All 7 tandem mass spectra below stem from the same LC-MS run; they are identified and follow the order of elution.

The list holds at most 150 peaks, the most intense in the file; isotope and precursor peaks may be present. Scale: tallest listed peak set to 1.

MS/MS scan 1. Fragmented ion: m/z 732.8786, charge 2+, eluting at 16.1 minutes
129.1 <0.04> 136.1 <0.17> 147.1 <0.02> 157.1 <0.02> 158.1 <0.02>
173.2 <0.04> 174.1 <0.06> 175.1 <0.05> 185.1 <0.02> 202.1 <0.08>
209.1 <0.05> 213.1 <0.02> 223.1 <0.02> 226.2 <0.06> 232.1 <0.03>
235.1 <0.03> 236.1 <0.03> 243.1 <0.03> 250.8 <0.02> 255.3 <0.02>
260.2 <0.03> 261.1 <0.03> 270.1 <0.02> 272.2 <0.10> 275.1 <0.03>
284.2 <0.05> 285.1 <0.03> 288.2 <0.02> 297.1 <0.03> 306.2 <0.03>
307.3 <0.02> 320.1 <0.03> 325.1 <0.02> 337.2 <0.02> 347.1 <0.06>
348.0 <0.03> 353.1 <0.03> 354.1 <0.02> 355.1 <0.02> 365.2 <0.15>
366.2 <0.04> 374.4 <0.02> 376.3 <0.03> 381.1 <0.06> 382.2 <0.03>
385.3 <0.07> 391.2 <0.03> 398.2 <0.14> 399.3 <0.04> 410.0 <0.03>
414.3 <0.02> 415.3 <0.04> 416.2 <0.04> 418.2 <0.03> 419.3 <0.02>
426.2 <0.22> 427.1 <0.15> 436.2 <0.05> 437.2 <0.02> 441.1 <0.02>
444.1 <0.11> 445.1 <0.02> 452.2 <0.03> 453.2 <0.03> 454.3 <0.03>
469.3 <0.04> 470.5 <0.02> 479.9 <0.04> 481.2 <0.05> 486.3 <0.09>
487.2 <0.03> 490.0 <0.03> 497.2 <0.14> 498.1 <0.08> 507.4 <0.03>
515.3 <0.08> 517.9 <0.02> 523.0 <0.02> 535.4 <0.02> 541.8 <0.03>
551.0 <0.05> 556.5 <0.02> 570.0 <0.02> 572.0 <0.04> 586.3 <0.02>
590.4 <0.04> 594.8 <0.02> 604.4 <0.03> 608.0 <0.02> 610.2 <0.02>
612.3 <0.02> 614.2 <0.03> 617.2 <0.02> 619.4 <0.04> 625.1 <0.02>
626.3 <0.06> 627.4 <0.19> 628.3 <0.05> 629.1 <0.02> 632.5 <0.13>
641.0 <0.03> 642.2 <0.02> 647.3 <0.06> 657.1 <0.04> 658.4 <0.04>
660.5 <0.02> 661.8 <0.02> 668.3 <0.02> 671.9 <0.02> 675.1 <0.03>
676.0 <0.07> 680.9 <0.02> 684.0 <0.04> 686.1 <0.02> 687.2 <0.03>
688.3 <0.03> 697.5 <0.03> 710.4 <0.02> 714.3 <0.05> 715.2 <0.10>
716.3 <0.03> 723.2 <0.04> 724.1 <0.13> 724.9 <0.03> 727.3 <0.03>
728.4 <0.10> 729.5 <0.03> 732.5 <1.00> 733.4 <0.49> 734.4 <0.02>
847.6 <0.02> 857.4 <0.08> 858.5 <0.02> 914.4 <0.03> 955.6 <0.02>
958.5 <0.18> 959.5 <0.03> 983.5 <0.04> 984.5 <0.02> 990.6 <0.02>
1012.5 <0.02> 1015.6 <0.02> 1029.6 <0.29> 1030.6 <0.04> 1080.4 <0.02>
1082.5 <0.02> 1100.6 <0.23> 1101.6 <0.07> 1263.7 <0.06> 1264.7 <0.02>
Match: NSYAATENKTLPR
Conf.: high
Theoretical neutral mass: 1463.7369 Da
Neutral mass: 1463.743 Da
Marked peaks:
175.1: y1
272.2: y2
385.3: y3
486.3: y4
728.4: y6
857.4: y7
958.5: y8
479.9: y8^2
1029.6: y9
515.3: y9^2
1100.6: y10
551.0: y10^2
1263.7: y11
632.5: y11^2
676.0: y12^2
202.1: b2
365.2: b3
436.2: b4
1080.4: b10
157.1: y1-H2O
158.1: y1-NH3
469.3: y4-NH3
710.4: y6-H2O
1012.5: y9-NH3
185.1: b2-NH3
347.1: b3-H2O
418.2: b4-H2O
174.1: a2
337.2: a3
724.1: precursor-H2O^2
136.1: imm. Y
366.2: b3+i
487.2: y4+i
729.5: y6+i
858.5: y7+i
959.5: y8+i
1030.6: y9+i
1101.6: y10+i
1264.7: y11+i

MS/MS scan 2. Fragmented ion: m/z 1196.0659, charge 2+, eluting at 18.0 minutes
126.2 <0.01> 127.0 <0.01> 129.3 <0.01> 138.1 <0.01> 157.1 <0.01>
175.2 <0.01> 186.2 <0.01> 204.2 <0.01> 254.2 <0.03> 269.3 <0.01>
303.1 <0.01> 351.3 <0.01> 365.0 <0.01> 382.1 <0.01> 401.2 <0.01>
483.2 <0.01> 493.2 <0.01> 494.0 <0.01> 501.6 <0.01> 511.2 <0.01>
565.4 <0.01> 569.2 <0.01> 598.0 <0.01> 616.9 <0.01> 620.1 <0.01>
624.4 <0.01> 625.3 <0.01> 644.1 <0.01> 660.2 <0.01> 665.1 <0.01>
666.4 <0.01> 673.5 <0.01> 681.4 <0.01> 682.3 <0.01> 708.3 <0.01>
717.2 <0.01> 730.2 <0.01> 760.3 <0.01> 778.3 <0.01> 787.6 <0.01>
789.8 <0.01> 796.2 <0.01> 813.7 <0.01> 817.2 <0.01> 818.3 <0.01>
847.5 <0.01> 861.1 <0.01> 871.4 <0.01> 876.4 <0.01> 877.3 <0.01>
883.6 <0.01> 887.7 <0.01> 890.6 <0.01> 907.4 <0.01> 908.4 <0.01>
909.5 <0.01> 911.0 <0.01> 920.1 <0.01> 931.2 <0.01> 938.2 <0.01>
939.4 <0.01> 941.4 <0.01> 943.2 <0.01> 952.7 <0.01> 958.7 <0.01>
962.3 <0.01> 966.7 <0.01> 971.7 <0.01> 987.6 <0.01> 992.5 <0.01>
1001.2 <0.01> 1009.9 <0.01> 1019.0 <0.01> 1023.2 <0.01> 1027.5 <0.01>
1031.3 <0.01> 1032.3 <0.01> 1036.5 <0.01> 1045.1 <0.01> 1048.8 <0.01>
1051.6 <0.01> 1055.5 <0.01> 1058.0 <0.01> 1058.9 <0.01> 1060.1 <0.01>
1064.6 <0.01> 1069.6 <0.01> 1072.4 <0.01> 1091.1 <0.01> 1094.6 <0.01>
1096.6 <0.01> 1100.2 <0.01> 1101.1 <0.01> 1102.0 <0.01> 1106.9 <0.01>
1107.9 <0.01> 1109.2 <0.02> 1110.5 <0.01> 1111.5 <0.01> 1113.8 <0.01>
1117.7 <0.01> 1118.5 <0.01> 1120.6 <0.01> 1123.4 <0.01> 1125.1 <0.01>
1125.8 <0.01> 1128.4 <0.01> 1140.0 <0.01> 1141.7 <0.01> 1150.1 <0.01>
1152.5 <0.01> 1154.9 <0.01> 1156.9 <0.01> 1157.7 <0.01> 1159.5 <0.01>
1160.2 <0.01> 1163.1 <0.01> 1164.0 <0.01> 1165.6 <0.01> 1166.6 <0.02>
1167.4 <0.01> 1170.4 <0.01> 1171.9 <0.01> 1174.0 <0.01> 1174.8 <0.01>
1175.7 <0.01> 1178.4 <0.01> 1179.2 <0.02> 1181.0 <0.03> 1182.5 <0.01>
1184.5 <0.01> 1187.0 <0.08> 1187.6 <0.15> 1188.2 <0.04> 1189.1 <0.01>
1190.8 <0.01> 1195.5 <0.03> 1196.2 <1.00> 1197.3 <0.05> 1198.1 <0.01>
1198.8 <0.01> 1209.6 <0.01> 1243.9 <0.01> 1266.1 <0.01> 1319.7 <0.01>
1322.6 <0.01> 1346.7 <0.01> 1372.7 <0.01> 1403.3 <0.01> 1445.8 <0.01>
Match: RPGAELGPEGSTGHSYNQYSQR
Conf.: high
Theoretical neutral mass: 2390.0999 Da
Neutral mass: 2390.117 Da
Marked peaks:
175.2: y1
303.1: y2
1182.5: y9
254.2: b2
511.2: b5
907.4: b9
1209.6: b13
1346.7: b14
157.1: y1-H2O
1027.5: y8-H2O
1165.6: y9-NH3
1322.6: y11-H2O
493.2: b5-H2O
483.2: a5
1187.0: precursor-H2O^2
908.4: b9+i

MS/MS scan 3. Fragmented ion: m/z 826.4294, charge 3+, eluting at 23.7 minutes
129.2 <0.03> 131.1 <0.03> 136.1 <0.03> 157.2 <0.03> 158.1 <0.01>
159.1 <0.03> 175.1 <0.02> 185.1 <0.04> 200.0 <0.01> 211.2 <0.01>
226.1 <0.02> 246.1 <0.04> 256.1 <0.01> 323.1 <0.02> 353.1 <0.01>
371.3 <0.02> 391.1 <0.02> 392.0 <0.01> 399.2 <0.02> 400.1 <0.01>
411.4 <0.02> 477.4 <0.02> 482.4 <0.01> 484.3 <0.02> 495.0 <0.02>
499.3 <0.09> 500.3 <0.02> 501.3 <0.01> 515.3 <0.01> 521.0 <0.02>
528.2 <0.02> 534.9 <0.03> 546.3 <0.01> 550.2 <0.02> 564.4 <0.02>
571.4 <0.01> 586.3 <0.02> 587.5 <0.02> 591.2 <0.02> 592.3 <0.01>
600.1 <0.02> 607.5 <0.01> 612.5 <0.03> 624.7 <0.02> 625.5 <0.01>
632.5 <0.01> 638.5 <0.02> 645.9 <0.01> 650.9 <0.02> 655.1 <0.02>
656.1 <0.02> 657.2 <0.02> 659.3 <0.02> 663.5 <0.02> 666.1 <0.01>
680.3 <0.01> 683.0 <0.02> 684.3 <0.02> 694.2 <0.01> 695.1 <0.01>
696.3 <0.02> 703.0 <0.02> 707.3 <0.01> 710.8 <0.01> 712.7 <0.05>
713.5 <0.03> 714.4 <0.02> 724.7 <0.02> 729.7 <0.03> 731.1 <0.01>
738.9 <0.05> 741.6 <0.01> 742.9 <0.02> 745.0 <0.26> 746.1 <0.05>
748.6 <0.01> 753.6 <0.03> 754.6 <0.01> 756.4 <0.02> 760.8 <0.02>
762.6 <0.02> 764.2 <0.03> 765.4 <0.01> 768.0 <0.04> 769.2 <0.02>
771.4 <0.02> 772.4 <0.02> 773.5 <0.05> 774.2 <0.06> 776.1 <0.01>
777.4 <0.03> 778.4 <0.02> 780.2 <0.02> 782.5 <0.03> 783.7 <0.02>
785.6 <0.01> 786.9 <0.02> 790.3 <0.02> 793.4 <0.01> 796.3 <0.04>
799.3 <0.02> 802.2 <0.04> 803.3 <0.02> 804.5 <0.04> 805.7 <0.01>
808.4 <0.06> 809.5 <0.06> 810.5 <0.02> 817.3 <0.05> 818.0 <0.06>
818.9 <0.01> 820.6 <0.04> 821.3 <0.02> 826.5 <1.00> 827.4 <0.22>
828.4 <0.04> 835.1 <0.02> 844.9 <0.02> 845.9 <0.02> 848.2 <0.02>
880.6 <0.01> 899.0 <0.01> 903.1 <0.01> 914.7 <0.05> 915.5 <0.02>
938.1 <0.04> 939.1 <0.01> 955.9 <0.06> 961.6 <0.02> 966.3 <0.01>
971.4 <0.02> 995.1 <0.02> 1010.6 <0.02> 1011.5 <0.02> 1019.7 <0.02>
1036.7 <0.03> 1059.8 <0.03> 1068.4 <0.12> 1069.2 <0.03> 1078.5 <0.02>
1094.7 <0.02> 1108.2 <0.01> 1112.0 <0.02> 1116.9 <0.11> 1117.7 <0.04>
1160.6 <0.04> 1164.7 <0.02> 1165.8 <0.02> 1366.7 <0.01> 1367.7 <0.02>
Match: SASPPQSQSKLSDSYSNTLPVRK
Conf.: high
Theoretical neutral mass: 2476.2558 Da
Neutral mass: 2476.266 Da
Marked peaks:
499.3: y4
612.5: y5
713.5: y6
914.7: y8
1164.7: y10
1366.7: y12
804.5: y14^2
848.2: y15^2
955.9: y17^2
1019.7: y18^2
1068.4: y19^2
1116.9: y20^2
745.0: y20^3
1160.6: y21^2
159.1: b2
246.1: b3
782.5: b15^2
129.2: y1-H2O
809.5: y7-H2O
773.5: b15-H2O^2
131.1: a2
820.6: precursor-H2O^3
136.1: imm. Y
500.3: y4+i
915.5: y8+i
1165.8: y10+i

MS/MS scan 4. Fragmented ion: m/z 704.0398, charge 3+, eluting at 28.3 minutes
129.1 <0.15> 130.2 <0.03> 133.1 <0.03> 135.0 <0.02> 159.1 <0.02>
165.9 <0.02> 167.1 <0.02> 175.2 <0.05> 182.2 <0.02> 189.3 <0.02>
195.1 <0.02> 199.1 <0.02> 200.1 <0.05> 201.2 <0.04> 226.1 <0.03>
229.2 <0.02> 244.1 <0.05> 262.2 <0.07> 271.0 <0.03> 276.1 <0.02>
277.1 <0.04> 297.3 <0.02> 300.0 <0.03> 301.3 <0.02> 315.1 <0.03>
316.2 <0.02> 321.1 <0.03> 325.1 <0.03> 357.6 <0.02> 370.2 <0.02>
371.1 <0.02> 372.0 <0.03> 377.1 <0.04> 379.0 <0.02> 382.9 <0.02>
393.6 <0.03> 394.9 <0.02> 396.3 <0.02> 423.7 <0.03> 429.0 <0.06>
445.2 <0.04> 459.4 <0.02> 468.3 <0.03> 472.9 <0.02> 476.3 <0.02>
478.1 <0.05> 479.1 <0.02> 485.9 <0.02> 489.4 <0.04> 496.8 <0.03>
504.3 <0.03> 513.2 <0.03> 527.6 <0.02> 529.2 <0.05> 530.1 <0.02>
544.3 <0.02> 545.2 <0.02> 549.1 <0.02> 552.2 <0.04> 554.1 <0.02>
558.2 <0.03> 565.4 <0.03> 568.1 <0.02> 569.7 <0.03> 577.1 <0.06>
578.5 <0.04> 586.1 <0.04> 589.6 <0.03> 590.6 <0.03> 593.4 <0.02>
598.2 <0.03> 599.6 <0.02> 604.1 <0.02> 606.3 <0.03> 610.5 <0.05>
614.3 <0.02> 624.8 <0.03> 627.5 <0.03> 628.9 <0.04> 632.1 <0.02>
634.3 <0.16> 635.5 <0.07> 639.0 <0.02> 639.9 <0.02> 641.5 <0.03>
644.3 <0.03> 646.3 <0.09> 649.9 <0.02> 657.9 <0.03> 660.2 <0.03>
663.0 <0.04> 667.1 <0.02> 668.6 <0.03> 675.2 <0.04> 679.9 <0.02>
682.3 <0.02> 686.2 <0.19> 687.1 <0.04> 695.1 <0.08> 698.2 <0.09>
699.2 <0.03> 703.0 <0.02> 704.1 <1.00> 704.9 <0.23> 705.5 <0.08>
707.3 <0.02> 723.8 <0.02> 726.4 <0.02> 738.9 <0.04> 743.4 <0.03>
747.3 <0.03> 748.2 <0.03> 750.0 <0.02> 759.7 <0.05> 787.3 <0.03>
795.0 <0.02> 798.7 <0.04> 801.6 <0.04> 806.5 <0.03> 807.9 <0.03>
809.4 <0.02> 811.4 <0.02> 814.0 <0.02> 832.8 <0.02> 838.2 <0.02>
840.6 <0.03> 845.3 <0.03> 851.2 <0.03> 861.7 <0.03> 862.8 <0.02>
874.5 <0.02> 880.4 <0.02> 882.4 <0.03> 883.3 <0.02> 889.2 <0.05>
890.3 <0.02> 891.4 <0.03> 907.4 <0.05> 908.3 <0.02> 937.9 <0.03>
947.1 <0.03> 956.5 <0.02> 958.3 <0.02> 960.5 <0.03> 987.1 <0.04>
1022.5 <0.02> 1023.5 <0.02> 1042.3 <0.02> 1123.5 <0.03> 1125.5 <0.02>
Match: AKPKAPPPSLTDC[Carbamidomethyl]IGTVDSR
Conf.: high
Theoretical neutral mass: 2109.0888 Da
Neutral mass: 2109.098 Da
Marked peaks:
175.2: y1
262.2: y2
377.1: y3
476.3: y4
577.1: y5
634.3: y6
747.3: y7
907.4: y8
1123.5: y10
807.9: y15^2
200.1: b2
593.4: b6
874.5: b9
682.3: b13^2
738.9: b14^2
646.3: b19^3
182.2: b2-H2O
698.2: precursor-H2O^3
635.5: y6+i
908.3: y8+i

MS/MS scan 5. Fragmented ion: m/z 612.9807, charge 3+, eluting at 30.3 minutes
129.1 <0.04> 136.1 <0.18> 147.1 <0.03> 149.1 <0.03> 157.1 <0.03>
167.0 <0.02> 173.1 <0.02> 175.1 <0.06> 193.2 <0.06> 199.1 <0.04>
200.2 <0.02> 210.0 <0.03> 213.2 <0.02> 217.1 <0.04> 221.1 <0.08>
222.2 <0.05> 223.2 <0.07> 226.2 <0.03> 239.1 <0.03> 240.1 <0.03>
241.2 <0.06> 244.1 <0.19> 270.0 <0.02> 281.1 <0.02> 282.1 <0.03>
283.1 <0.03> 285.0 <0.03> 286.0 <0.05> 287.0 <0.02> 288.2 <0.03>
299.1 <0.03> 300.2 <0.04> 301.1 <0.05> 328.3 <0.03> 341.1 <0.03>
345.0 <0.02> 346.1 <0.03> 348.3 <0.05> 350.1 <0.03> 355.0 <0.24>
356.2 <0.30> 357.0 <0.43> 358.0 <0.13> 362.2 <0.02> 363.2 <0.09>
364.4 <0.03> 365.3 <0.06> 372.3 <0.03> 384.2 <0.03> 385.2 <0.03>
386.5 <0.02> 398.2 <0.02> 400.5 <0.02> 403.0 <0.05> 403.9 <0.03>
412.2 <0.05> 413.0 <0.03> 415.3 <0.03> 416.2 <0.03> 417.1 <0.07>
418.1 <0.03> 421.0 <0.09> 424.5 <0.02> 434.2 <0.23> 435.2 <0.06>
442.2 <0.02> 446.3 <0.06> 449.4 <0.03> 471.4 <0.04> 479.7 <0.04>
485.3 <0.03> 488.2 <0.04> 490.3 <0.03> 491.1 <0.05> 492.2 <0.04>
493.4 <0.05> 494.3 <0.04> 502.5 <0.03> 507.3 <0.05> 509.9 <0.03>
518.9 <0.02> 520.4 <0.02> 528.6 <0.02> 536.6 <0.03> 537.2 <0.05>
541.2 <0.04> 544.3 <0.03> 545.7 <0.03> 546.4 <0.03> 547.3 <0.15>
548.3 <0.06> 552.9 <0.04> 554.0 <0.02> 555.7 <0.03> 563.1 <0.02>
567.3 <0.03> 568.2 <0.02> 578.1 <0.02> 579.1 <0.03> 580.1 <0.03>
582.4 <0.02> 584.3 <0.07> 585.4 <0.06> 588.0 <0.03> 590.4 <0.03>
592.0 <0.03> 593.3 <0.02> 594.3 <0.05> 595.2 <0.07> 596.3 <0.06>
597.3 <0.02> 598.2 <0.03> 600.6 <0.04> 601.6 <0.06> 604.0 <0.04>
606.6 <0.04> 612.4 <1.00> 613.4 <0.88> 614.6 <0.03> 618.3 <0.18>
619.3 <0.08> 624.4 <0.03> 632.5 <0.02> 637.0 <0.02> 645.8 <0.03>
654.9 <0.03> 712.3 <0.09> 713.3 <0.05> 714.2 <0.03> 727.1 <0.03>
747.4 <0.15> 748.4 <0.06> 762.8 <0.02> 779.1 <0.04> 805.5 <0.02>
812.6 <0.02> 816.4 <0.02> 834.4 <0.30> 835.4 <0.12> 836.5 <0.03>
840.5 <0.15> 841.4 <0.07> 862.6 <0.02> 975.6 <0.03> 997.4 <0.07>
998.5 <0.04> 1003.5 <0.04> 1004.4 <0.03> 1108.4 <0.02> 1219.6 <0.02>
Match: LNREAQQYSEALASTR
Conf.: high
Theoretical neutral mass: 1835.9126 Da
Taxon: Sus scrofa
Neutral mass: 1835.920 Da
Marked peaks:
175.1: y1
363.2: y3
434.2: y4
547.3: y5
618.3: y6
747.4: y7
834.4: y8
997.4: y9
805.5: y14^2
384.2: b3
584.3: b5
712.3: b6
357.0: b6^2
840.5: b7
1003.5: b8
1219.6: b10
157.1: y1-H2O
346.1: y3-NH3
493.4: b8-H2O^2
356.2: a3
136.1: imm. Y
435.2: y4+i
548.3: y5+i
619.3: y6+i
713.3: b6+i
748.4: y7+i
835.4: y8+i
841.4: b7+i
998.5: y9+i
1004.4: b8+i

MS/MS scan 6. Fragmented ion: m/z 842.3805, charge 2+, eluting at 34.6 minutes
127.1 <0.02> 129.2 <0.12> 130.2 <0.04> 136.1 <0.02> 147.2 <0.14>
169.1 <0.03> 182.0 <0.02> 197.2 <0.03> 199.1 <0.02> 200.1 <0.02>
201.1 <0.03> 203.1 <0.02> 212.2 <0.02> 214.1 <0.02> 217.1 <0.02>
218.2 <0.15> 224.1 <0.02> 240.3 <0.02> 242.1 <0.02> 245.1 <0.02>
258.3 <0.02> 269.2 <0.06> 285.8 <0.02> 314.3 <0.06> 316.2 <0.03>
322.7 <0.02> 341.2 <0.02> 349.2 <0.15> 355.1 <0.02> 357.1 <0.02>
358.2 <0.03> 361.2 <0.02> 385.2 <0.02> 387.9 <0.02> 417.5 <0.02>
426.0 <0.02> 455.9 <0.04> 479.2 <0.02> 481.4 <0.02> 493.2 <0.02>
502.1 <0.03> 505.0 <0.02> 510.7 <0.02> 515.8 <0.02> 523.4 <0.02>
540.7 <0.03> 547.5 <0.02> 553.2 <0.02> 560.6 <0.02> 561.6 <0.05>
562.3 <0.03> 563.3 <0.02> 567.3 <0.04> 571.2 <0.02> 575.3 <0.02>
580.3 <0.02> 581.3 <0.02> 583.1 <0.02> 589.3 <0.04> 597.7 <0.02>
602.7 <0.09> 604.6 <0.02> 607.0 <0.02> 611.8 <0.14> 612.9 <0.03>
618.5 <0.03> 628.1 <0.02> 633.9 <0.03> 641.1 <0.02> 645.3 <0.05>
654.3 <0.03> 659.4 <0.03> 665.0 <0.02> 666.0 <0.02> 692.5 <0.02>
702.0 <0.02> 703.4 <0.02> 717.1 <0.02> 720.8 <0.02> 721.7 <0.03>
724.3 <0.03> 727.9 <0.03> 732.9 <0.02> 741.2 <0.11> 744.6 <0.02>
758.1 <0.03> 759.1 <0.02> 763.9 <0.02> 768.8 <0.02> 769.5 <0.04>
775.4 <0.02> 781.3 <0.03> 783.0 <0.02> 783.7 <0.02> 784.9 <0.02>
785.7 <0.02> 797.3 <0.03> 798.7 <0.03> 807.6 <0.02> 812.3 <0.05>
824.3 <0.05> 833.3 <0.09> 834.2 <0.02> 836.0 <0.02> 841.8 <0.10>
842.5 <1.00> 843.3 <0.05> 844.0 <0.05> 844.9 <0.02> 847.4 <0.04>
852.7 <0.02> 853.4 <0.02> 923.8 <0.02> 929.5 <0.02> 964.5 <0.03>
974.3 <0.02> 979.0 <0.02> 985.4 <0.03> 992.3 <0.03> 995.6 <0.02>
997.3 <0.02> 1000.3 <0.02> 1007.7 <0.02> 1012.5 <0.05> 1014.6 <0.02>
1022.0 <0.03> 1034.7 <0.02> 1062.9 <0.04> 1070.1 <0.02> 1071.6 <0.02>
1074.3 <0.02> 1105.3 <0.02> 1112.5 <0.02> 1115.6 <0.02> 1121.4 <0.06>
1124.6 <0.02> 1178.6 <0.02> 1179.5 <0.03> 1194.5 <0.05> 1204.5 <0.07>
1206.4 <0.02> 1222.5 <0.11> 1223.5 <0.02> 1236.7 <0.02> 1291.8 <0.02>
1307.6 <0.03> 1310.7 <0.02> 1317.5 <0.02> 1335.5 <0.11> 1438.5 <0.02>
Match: SDLMDREC[Carbamidomethyl]NTLMAK
Conf.: high
Theoretical neutral mass: 1682.7426 Da
Neutral mass: 1682.746 Da
Marked peaks:
147.2: y1
218.2: y2
349.2: y3
563.3: y5
741.2: y12^2
203.1: b2
316.2: b3
562.3: b5
847.4: b7
1121.4: b9
1222.5: b10
611.8: b10^2
1335.5: b11
129.2: y1-H2O
201.1: y2-NH3
1204.5: b10-H2O
833.3: precursor-H2O^2
1223.5: b10+i

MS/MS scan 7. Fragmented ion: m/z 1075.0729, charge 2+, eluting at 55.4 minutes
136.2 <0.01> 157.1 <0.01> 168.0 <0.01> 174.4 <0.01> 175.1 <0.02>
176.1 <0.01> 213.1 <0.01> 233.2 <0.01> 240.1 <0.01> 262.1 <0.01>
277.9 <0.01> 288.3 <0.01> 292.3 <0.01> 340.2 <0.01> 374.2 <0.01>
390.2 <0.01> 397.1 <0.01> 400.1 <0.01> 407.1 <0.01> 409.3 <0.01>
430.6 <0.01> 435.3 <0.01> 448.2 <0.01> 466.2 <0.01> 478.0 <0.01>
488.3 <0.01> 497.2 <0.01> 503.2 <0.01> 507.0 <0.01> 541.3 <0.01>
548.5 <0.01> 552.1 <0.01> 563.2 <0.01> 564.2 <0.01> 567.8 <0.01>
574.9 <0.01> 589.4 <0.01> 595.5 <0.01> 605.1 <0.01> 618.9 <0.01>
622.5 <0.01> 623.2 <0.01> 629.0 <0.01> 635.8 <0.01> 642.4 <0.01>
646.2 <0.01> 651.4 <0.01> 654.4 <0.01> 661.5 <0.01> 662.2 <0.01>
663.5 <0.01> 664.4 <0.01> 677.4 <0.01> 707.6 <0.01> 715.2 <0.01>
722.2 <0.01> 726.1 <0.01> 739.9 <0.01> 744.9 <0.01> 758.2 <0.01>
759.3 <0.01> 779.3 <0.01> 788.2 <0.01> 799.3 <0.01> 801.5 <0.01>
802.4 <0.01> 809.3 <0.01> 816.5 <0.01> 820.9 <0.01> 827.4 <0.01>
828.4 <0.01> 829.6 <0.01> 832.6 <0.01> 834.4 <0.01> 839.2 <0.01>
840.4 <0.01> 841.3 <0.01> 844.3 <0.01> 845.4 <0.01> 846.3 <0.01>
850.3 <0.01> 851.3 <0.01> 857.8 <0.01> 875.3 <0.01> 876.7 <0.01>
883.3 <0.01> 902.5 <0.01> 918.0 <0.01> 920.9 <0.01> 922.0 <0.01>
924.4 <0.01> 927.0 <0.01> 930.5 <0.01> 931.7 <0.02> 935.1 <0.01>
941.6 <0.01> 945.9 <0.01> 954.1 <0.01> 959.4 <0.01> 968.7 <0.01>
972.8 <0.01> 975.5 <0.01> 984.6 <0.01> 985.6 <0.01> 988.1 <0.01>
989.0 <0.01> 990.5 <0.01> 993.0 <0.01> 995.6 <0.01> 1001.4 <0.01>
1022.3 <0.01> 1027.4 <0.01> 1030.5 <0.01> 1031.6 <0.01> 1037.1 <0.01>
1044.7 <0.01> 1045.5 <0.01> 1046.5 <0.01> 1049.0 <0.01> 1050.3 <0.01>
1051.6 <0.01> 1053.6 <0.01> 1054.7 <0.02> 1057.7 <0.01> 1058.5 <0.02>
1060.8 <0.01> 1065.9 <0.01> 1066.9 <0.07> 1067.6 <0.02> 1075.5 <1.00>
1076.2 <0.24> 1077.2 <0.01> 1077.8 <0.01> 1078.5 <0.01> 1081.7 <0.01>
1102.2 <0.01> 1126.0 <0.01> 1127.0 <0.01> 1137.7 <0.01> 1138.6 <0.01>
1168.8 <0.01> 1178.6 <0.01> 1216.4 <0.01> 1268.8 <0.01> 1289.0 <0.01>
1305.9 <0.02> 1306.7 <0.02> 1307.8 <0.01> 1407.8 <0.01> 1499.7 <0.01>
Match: YKRDSGHPASPYEIIFLR
Conf.: fairly high
Theoretical neutral mass: 2148.1116 Da
Neutral mass: 2148.131 Da
Marked peaks:
175.1: y1
288.3: y2
435.3: y3
548.5: y4
661.5: y5
1137.7: y9
1305.9: y11
1499.7: y13
851.3: y15^2
292.3: b2
448.2: b3
563.2: b4
844.3: b7
744.9: b13^2
801.5: b14^2
931.7: b16^2
827.4: b7-NH3
924.4: b8-NH3
995.6: b9-NH3
1178.6: b11-H2O
816.5: a7
1066.9: precursor-NH3^2
564.2: b4+i
828.4: b7-NH3+i
1306.7: y11+i

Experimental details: The analysed material came from Sus scrofa domesticus. Sample conditions: strain: Duroc; material: seminal plasma extracellular vesicles; method: nano-LC C18, Orbitrap Fusion Lumos, positive mode, data-dependent acquisition. Proteolysis: trypsin. Fragmentation was done with HCD. Fragments were measured at unit resolution, so match them within 0.5 m/z.